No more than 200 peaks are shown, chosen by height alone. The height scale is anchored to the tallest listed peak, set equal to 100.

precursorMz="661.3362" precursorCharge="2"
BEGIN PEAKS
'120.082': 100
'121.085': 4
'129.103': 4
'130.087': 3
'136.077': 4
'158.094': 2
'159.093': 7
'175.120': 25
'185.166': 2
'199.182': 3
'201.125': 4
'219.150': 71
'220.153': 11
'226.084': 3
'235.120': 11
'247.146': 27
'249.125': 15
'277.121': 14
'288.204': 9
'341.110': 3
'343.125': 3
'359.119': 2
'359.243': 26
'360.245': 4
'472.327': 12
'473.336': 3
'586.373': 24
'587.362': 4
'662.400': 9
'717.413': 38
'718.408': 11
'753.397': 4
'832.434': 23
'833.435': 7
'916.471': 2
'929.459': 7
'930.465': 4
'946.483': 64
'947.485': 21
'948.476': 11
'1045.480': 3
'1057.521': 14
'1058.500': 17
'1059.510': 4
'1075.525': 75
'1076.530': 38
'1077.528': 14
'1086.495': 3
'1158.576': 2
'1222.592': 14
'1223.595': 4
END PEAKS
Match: VFENDMNIALR
Estimated confidence: 0.99
PTMs: none
Elemental formula: C57H92N16O18S
Theoretical neutral mass: 1320.6496 Da
Annotation: 175.12 (y1+); 288.20 (y2+); 359.24 (y3+); 472.33 (y4+); 586.37 (y5+); 717.41 (y6+); 832.43 (y7+); 946.48 (y8+); 1075.53 (y9+); 1222.59 (y10+); 247.15 (b2+); 158.09 (y1-NH3+); 929.46 (y8-NH3+); 1057.52 (y9-H2O+); 1058.50 (y9-NH3+); 219.15 (a2+); 249.13 (internal FE-CO); 277.12 (internal FE); 341.11 (internal END-H2O); 359.12 (internal END); 120.08 (immonium F); 121.09 (immonium F isotope); 220.15 (a2+ isotope); 360.25 (y3+ isotope); 833.44 (y7+ isotope); 930.47 (y8-NH3+ isotope); 947.49 (y8+ isotope); 1059.51 (y9-NH3+ isotope); 1076.53 (y9+ isotope); 1077.53 (y9+ 2nd isotope); 1223.60 (y10+ isotope)

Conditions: Organism(s): Arabidopsis thaliana. Conditions of this sample: strain: Col-0; genotype: wild type; material: seedlings (cotyledons); treatment: lincomycin; time: 6 days after sowing; extract: soluble protein fraction. The digesting enzyme was trypsin. Instrument used: Q Exactive.